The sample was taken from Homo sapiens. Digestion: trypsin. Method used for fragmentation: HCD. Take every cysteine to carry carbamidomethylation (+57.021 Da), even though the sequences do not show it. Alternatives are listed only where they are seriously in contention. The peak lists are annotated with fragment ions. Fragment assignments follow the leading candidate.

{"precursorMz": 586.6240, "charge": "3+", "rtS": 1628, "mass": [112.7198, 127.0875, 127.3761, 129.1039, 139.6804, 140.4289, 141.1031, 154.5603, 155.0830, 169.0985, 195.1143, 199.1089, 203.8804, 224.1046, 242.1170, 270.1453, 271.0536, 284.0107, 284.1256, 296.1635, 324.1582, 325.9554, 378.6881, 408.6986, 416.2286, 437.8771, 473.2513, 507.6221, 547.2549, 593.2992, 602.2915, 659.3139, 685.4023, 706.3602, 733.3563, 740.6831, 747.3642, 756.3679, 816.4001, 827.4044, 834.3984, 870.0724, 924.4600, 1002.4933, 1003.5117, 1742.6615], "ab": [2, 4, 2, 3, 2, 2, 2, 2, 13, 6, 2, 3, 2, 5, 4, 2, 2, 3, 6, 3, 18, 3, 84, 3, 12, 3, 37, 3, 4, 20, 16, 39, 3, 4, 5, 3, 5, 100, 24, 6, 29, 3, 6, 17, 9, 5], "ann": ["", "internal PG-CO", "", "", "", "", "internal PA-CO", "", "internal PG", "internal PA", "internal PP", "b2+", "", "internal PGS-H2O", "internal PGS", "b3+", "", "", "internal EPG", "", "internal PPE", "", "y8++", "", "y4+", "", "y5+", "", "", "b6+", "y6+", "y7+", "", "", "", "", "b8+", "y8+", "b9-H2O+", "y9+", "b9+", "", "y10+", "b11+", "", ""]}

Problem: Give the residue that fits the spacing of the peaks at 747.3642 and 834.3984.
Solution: Between the peaks lies a gap of 87.0342, matching serine (S), for which the residue mass is 87.0320.

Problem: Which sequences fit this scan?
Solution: TPAPPEPGSPAPGEGPSGR [0.99]